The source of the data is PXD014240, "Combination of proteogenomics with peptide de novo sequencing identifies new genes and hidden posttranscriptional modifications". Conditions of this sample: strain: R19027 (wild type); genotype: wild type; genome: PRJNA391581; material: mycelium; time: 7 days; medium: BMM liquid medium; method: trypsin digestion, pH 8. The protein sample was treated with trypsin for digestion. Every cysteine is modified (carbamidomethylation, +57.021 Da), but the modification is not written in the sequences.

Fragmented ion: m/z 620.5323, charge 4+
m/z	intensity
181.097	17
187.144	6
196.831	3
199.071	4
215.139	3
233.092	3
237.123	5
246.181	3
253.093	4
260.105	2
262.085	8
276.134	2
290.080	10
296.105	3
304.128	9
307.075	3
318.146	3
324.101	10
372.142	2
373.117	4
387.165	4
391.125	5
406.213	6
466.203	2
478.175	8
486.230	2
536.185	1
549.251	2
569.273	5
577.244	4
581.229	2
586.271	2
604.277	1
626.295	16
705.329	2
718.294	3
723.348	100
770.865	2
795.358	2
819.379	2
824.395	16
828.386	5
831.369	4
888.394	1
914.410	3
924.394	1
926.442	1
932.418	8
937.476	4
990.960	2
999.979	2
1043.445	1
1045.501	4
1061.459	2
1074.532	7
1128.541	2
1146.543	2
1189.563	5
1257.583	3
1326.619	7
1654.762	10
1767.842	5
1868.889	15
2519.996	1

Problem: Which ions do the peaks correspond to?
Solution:
ion	m/z
internal-TI-CO	187.14
internal-TI	215.14
y2	246.18
internal-HD	253.09
internal-CV	260.11
internal-CE-CO	262.09
internal-CE	290.08
internal-YC-CO	296.11
b3-H2O	304.13
internal-PGY	318.15
internal-YC	324.10
internal-CET-H2O	373.12
internal-CET	391.13
y3	406.21
internal-DNVH	466.20
internal-PGYC	478.18
y4	569.27
internal-PGYCV	577.24
y5	626.30
y6	723.35
y7	824.40
y16-NH3++	926.44
y8	937.48
y17-NH3++	990.96
y9	1074.53
y10	1189.56
y11	1326.62
y14	1654.76
y15	1767.84
y16	1868.89

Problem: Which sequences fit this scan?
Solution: GTYCETIDNVHDHLTPGYCVK
Reliability: 99%

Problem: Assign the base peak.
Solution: The ion observed at m/z 723.348 is y6. It represents the last 6 residues (PGYCVK), charge 1+.